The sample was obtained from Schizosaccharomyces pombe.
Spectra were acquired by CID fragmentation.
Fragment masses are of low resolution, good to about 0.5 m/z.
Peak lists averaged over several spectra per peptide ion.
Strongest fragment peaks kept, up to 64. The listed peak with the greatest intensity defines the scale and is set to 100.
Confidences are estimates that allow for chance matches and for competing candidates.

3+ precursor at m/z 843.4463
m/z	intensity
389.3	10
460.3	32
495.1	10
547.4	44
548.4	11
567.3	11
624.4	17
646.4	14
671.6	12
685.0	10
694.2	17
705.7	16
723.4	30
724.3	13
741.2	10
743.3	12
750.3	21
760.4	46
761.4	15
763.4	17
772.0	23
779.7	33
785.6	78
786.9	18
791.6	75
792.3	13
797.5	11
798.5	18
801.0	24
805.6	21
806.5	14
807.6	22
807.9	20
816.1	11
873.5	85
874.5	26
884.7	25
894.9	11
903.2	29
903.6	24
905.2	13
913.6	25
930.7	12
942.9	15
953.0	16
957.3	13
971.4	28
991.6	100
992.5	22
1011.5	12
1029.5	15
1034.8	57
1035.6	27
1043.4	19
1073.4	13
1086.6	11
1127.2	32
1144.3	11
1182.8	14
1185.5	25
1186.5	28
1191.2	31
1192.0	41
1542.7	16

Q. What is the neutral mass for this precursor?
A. Multiplying (m/z − 1.00728) by 3 gives a neutral mass of 2527.317 Da.

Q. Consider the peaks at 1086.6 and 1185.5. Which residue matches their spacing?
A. Measured gap 98.9 versus residue mass 99.1: a match to valine (V).

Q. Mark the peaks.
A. y3 +LEK at 389.3, y4 +A at 460.3, y5 +S at 547.4, y6 +V at 646.4, y7 +N at 760.4, y8 +L at 873.5, y15++ at 779.7, y17++ +TF at 903.6, y18++ +V at 953.0, y22++ at 1186.5, b6 at 624.4, b7 +V at 723.4, b9 +TF at 971.4, b10 +D at 1086.6, b11 +V at 1185.5, b15 at 1542.7, b15++ at 772.0, b19++ at 991.6, b20++ +S at 1034.8, b22++ +AL at 1127.2, b23++ +E at 1192.0, b23-H2O++ at 1182.8, b14++ or y7-NH3 at 743.3, y5 isotope at 548.4, b7 isotope at 724.3, y7 isotope at 761.4, y8 isotope at 874.5

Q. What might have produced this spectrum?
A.
#1 GVPQIEVTFDVDANGILNVSALEK, high

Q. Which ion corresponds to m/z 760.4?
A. At m/z 760.4: y7, corresponding to the last 7 residues (NVSALEK), charge 1+.

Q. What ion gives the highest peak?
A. Ion: b19++. m/z: 991.6. Corresponds to the first 19 residues (GVPQIEVTFDVDANGILNV), charge 2+.

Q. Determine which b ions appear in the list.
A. b6, b7, b9, b10, b11, b15, b19, b20, b22 and b23.

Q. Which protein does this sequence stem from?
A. Probable heat shock protein ssa1 (ssa1, Q10265), residues 468 to 491 (shared; other genes: 1).